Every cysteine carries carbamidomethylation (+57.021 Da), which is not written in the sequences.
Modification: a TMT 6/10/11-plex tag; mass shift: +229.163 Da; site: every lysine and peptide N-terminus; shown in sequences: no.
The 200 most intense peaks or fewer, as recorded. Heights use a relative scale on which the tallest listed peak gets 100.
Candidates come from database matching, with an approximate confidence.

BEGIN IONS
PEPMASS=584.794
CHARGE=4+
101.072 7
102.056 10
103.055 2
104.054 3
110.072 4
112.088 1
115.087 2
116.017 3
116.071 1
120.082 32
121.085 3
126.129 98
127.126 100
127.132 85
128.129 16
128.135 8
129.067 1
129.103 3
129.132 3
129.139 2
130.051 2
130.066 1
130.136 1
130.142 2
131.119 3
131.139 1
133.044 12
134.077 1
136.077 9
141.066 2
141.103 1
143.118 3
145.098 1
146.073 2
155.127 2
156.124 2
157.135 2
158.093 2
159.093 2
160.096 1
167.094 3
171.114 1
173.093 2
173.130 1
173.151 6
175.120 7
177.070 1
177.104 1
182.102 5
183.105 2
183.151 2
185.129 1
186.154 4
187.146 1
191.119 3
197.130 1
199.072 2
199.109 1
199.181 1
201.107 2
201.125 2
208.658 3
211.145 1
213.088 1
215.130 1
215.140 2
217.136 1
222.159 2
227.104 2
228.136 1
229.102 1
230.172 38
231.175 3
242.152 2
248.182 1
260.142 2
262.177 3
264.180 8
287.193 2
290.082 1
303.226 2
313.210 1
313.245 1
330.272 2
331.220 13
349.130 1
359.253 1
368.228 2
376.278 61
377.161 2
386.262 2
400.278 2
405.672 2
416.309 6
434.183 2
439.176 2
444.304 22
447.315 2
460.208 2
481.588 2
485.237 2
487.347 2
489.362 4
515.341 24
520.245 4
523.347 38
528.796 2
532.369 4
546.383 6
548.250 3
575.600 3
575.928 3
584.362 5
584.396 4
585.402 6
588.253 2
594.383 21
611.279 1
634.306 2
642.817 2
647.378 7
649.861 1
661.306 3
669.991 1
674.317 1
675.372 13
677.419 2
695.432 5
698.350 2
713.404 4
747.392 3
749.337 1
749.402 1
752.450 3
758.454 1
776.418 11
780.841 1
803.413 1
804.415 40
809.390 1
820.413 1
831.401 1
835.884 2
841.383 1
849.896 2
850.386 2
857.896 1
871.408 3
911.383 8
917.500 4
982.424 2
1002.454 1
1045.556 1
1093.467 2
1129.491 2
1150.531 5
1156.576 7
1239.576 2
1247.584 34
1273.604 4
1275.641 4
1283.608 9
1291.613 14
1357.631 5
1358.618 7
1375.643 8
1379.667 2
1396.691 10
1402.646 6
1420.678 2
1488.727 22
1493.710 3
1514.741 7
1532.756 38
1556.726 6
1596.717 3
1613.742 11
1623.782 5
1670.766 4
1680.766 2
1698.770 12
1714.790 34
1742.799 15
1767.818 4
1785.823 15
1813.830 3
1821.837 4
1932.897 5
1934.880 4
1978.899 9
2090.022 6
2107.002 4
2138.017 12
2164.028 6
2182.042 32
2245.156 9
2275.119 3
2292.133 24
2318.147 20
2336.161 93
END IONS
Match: no peptide assigned

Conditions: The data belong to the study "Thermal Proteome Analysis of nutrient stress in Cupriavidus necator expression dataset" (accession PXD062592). Taxonomy: Cupriavidus necator H16. Conditions of this sample: strain: H16; material: cells. Cleavage enzyme: trypsin. Which instrument? Q Exactive. Note that fragments of known charge are reported as if singly charged.